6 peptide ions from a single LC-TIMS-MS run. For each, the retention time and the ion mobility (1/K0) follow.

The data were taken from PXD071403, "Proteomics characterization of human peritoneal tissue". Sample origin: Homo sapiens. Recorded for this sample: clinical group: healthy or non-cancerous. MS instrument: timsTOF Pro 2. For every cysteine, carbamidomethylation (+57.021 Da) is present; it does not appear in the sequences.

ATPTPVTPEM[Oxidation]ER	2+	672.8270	8.7	0.910
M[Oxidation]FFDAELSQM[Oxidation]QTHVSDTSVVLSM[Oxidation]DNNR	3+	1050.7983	26.6	1.180
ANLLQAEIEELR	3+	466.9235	32.7	0.745
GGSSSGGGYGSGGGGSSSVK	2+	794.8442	5.3	0.951
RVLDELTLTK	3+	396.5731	18.0	0.699
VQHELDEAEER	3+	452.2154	7.1	0.735